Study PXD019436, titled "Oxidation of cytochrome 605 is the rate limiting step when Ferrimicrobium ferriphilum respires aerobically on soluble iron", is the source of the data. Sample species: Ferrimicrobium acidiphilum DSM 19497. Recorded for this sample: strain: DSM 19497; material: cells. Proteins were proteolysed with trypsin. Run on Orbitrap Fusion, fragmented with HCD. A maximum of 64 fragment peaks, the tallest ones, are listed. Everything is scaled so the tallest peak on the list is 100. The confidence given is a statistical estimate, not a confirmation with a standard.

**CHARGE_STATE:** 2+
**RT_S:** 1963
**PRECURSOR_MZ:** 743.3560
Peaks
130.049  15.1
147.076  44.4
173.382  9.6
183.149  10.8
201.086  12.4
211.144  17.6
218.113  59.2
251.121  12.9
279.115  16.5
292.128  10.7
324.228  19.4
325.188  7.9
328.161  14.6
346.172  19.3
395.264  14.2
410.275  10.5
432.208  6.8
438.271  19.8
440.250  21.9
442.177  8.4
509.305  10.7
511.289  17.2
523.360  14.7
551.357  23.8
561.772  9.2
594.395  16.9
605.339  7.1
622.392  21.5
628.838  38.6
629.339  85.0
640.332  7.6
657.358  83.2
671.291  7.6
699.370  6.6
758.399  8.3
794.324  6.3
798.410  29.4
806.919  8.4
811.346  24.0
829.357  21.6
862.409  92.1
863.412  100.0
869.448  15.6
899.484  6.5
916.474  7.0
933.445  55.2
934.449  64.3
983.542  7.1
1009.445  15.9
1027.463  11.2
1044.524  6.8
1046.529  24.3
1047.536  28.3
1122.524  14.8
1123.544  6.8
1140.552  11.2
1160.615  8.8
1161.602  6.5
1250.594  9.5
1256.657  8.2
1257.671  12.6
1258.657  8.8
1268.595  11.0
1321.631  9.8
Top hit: FMYQTGTPTLQAQ
Assignment confidence: 99%
Modified residues: none
Mass error: +0.3 ppm
Share of listed intensity explained: 39%
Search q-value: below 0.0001
Protein match: Bacterial extracellular solute-binding protein (FEAC_02050, A0A0D8FX36)
Taxon: Ferrimicrobium acidiphilum
Cleavage: one end was not made by the enzyme
Fragment matches: 147.076 (y1), 218.113 (y2), 346.172 (y3), 657.358 (y6), 758.399 (y7), 916.474 (y9), 1044.524 (y10), 279.115 (b2), 442.177 (b3), 671.291 (b5), 829.357 (b7), 1027.463 (b9), 1140.552 (b10), 1268.595 (b11), 130.049 (y1-NH3), 201.086 (y2-NH3), 328.161 (y3-H2O), 640.332 (y6-NH3), 798.410 (y8-NH3), 811.346 (b7-H2O), 1009.445 (b9-H2O), 1122.524 (b10-H2O), 1250.594 (b11-H2O), 1321.631 (b12-H2O), 251.121 (a2), 440.250 (int PTLQ), 511.289 (int PTLQA)